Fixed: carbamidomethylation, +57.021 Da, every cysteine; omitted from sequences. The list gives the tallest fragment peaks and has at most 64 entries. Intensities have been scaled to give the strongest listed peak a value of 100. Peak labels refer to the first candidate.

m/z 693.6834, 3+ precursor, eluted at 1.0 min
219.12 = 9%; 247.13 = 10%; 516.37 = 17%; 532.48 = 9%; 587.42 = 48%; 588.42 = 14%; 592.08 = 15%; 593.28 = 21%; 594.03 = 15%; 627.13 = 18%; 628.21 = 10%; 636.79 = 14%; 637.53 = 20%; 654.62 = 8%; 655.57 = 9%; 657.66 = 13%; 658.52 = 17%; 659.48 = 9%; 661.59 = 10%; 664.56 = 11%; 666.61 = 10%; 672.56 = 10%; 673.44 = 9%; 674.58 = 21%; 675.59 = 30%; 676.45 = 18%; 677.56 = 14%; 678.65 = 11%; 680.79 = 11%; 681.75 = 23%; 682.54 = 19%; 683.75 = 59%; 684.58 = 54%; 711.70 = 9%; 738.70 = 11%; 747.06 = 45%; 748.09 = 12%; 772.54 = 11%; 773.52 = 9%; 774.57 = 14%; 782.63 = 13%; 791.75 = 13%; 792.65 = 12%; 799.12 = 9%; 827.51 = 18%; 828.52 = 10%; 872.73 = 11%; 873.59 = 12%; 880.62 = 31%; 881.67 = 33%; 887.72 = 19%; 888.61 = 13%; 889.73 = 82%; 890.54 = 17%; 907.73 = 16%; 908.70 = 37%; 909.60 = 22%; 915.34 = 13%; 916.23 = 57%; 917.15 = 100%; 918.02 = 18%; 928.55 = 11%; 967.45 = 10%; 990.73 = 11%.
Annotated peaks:
ion	m/z
b2	247.13
y4	516.37
y10^2	532.48
y5	587.42
y5 13C	588.42
y12^2	637.53
b12^2	654.62
y6	658.52
y6 13C	659.48
b13^2	711.70
b14^2	747.06
y7	772.54
b15^2	782.63
y16^2	881.67
y17^2	917.15
y18^2	990.73
Match: VFAYATH[+15.9949]PIFSGNAANNLR [low]; alternatively VFAYATHP[+15.9949]IFSGNAANNLR [very low]
Too few site-determining ions to place the modification firmly.

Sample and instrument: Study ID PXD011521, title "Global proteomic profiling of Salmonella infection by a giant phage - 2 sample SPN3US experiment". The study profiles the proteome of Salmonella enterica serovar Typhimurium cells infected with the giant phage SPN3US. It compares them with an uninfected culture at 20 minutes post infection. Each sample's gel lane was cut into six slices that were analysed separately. The digesting enzyme was trypsin. Data were collected on LTQ Orbitrap Velos. Fragments were measured at unit resolution, so match them within 0.5 m/z.